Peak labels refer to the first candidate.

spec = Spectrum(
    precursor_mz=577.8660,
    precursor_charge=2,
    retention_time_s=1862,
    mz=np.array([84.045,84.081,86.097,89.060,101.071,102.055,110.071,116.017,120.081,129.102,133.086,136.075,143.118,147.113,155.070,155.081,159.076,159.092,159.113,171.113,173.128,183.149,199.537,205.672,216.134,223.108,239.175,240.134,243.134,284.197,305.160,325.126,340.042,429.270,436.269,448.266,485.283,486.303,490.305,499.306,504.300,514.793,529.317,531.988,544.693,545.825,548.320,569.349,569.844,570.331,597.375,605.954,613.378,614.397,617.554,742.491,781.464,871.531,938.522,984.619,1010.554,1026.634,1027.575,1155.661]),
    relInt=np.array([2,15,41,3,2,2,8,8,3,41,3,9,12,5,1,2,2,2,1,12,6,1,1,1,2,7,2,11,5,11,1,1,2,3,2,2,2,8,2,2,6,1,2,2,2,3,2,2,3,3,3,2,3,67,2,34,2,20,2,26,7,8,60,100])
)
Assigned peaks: y1 at 147.113, y5 at 614.397, y6 at 742.491, y7 at 871.531, y7²⁺ at 436.269, y8 at 984.619, b2 at 171.113, b3 at 284.197, y1-H2O at 129.102, y5-NH3 at 597.375, a2 at 143.118, precursor-NH3²⁺ at 569.349, imm E-H2O at 84.045, imm K-NH3 at 84.081, imm L/I at 86.097, imm E at 102.055
Suggested sequence: GLLEKPLRTK, confident, 99%
Modifications: none
Theoretical neutral mass: 1153.7183 Da
Intensity explained: 48%
Backbone bonds with an ion: 5 of 9
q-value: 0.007
Taxon: Homo sapiens
Observed mass: 1153.717 Da
Stretches of unproven order: G1-L2, P6-T9

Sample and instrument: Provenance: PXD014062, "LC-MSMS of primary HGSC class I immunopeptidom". Taxon: Homo sapiens. Sample conditions: material: ovarian tumor tissue; clinical group: high-grade serous ovarian carcinoma; extract: MHC class I immunoprecipitated peptides (W6/32). Protease treatment was omitted before the peptides were measured. Instrument for these spectra: Q Exactive HF.